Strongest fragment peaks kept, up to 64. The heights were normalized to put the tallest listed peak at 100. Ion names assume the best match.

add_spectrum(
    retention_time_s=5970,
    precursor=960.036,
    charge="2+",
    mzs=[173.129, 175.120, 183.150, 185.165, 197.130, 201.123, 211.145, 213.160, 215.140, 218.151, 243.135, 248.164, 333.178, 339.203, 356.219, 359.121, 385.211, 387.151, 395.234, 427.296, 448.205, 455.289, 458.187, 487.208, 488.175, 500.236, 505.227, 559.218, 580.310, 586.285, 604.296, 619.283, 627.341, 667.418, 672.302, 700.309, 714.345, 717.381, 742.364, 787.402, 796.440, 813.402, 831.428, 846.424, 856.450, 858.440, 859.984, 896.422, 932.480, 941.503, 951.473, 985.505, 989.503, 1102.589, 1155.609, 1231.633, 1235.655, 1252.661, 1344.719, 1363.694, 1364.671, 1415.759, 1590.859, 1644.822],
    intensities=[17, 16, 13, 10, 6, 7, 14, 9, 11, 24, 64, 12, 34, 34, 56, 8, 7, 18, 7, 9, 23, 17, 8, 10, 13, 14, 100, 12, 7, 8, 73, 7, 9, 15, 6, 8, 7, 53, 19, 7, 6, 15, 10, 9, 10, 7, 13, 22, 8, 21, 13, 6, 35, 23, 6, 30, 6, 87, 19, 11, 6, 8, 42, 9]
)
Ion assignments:
ion	m/z
y2+	248.164
y3+	395.234
y5+	580.310
y7+	856.450
y8+	985.505
y10+	1155.609
y11+	1252.661
y14+	1590.859
y15++	859.984
b2+	201.123
b6+	667.418
y12-NH3+	1363.694
a2+	173.129
int PLQ	339.203
int IEL	356.219
Putative peptide: SLKPLQPGIELYNAFTK
Chance of being right: 0.99
PTMs: none; Molecular formula: C90H143N21O25; Calculated monoisotopic mass: 1918.0564 Da; Share of listed intensity explained: 27%; Bonds covered: 9 of 16
Probably mixed in: QFNDALELGTIVNASGDR (2+), giving y1+ 175.120, y6+ 619.283, y9+ 932.480, y10+ 989.503, y11+ 1102.589, y12+ 1231.633, y13+ 1344.719, y14+ 1415.759, y16+ 1644.822

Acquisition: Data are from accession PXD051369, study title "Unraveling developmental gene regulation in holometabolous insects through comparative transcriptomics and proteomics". The sample analysed here came from Bombyx mori. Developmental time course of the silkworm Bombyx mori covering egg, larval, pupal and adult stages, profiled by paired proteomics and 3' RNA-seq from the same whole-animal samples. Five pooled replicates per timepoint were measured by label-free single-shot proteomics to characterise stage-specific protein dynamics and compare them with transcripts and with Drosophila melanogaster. Sample conditions: material: whole animal; time: pupa, day 3 post-pupation; stage: pupa. The enzyme used for digestion was trypsin. The spectra come from Orbitrap Exploris 480, and fragmentation was by HCD.